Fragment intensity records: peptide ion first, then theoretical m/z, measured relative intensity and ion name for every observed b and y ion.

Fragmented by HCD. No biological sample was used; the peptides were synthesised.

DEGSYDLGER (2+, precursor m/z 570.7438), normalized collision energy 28
175.119 60 y1
245.077 579 b2
302.098 180 b3
304.162 20 y2
361.183 220 y3
376.682 20 y6^2
389.130 100 b4
474.267 250 y4
589.294 340 y5
667.221 10 b6
752.357 400 y6
839.389 200 y7
896.411 999 y8

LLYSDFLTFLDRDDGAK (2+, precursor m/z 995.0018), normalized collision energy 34
147.113 290 y1
227.175 909 b2
275.171 549 y3
390.198 200 y4
505.225 80 y5
592.298 100 b5
661.326 350 y6
699.357 170 y12^2
776.353 240 y7
800.406 170 b13^2
881.918 250 y15^2
889.437 390 y8
938.460 150 y16^2
1036.506 509 y9
1137.553 999 y10
1250.638 500 y11
1397.706 340 y12
1512.733 200 y13
1599.765 519 y14
1714.832 100 b14
1762.828 230 y15

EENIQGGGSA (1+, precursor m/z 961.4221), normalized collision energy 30
259.092 130 b2
348.151 90 y5
373.135 999 b3
476.210 539 y6
486.219 240 b4
614.278 140 b5
671.299 90 b6

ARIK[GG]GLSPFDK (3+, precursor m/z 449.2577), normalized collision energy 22
147.113 70 y1
228.146 90 b2
253.634 250 y4^2
262.140 60 y2
292.187 500 b4^2
297.150 230 y5^2
320.698 110 b5^2
341.230 100 b3
353.692 30 y6^2
377.240 420 b6^2
409.208 80 y3
420.756 430 b7^2
503.272 120 y8^2
506.261 999 y4
542.817 30 b9^2
559.814 120 y9^2
583.367 160 b4
593.293 949 y5
600.330 70 b10^2
637.864 30 y10^2
640.389 90 b5
706.377 110 y6
753.473 150 b6
763.398 559 y7
840.505 130 b7

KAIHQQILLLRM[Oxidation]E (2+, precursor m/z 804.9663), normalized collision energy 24
450.282 749 b4
451.197 500 y3
564.281 250 y4
578.341 250 b5
648.858 999 y10^2
657.922 250 b11^2
677.365 250 y5
705.400 500 y11^2
740.919 749 y12^2
790.449 500 y6
819.484 500 b7
903.533 250 y7
932.568 250 b8
1031.592 500 y8
1159.650 250 y9

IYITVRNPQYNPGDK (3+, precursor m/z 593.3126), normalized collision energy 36
147.113 130 y1
262.140 180 y2
277.155 340 b2
319.161 110 y3
416.214 999 y4
459.719 10 y8^2
530.257 140 y5
594.791 40 y10^2
644.326 70 y11^2
693.320 80 y6
694.849 340 y12^2
730.388 110 b12^2
751.392 460 y13^2
821.379 20 y7
832.923 150 y14^2
860.499 50 b7
918.432 90 y8
1032.474 10 y9
1188.576 20 y10
1287.644 20 y11
1388.692 10 y12

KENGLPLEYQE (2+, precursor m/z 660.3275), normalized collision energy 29
148.060 290 y1
258.145 60 b2
276.119 360 y2
320.177 80 b6^2
372.188 30 b3
429.209 30 b4
439.182 210 y3
441.240 80 b8^2
522.772 40 b9^2
542.293 829 b5
568.225 40 y4
639.346 50 b6
752.430 300 b7
778.362 470 y6
881.473 999 b8
1044.536 340 b9
1172.595 80 b10